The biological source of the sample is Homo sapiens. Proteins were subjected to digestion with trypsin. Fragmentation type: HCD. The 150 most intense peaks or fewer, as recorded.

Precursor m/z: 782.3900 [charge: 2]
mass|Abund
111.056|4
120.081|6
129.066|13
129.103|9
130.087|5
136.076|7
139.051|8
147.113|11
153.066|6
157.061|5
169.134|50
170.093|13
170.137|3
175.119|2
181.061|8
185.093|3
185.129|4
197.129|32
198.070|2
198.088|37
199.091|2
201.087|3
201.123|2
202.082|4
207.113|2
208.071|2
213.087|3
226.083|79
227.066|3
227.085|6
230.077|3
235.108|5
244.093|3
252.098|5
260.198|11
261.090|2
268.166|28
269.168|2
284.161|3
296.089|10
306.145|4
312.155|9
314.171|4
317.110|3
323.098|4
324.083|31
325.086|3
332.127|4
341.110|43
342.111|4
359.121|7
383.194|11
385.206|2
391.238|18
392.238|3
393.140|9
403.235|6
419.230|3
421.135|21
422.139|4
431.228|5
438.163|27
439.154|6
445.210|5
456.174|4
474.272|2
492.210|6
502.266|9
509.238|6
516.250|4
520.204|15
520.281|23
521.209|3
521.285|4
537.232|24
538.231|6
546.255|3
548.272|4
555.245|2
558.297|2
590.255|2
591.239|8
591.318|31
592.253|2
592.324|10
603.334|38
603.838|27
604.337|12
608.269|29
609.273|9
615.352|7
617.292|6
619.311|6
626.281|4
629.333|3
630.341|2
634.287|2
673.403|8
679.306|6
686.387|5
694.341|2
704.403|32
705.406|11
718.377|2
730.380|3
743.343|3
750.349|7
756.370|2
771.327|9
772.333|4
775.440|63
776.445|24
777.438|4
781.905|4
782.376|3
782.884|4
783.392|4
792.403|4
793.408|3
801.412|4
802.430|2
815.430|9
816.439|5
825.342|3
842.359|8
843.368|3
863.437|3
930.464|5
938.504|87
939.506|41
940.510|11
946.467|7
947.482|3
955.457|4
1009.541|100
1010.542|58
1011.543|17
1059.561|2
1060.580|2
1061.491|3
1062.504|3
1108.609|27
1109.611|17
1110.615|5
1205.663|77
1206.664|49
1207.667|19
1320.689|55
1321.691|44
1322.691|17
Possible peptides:
* (ac)-SNDPVAYALAEMLK (confidence 0.99)
Mass error: +0.3 ppm
Intensity explained: 78%
Cleavages seen: 12 of 13
From protein: Tropomodulin-1 (TMOD1, P28289)
Protein positions: 236-249
Measured neutral mass: 1562.765 Da
Ion assignments:
129.10: y1-H2O
130.09: y1-NH3
136.08: Y immonium
147.11: y1
169.13: PV-CO internal
170.14: PV-CO internal+i
185.09: DP-CO internal
185.13: AL internal
197.13: PV internal
201.09: AE internal
202.08: ND-CO internal
207.11: AY-CO internal
213.09: DP internal
226.08: b2-H2O
227.07: b2-NH3
227.09: b2-H2O+i
230.08: ND internal
235.11: AY internal
244.09: b2
260.20: y2
261.09: EM internal
268.17: PVA internal
269.17: PVA internal+i
306.15: AYA internal
312.16: DPV internal
314.17: LAE internal
332.13: AEM internal
341.11: b3-H2O
342.11: b3-H2O+i
359.12: b3
383.19: DPVA internal
391.24: y3
392.24: y3+i
419.23: AYAL internal
431.23: PVAY internal
438.16: b4-H2O
445.21: LAEM internal
456.17: b4
502.27: y4-H2O
520.28: y4
521.29: y4+i
537.23: b5-H2O
538.23: b5-H2O+i
555.25: b5
591.32: y5
592.32: y5+i
603.33: y11²⁺
603.84: y11²⁺+i
604.34: y11²⁺+2i
608.27: b6-H2O
609.27: b6-H2O+i
615.35: PVAYAL internal
626.28: b6
686.39: y6-H2O
704.40: y6
705.41: y6+i
771.33: b7-H2O
772.33: b7-H2O+i
775.44: y7
776.45: y7+i
938.50: y8
939.51: y8+i
940.51: y8+2i
955.46: b9-H2O
1009.54: y9
1010.54: y9+i
1011.54: y9+2i
1108.61: y10
1109.61: y10+i
1110.62: y10+2i
1205.66: y11
1206.66: y11+i
1207.67: y11+2i
1320.69: y12
1321.69: y12+i
1322.69: y12+2i